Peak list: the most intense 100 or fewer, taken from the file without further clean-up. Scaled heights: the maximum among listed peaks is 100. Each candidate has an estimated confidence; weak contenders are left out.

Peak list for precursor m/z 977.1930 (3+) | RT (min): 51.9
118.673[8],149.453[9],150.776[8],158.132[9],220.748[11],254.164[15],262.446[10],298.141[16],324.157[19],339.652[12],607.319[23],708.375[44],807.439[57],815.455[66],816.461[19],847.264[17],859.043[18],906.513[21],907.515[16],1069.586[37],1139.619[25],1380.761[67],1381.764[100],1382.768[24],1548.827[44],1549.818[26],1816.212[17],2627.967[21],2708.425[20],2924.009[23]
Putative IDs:
#1 RPPPAPAQPPEPEALPTIYVVTPTYAR as its M+1 isotope	0.90
Molecular formula: C136H210N34O38; Explained intensity: 74%; Protein: Galactosylgalactosylxylosylprotein 3-beta-glucuronosyltransferase 3 (B3GAT3, O94766); Organism: Homo sapiens; Precursor neutral mass: 2928.557 Da (M+1 peak); Stretches of unproven order: R1-P2, P3-Q8, P9-L15, P16-I18, P23-R27
Assignments: 607.319 y_5, 708.375 y_6, 807.439 y_7, 906.513 y_8, 1069.586 y_9, 1380.761 y_12, 254.164 b_2, 815.455 b_8, 1548.827 b_15, 298.141 PEA internal, 324.157 PPE internal, 816.461 b_8+i, 907.515 y_8+i, 1381.764 y_12+i, 1382.768 y_12+2i, 1549.818 b_15+i

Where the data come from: Derived from Homo sapiens. Enzyme used for proteolysis: trypsin. Fragmentation | HCD.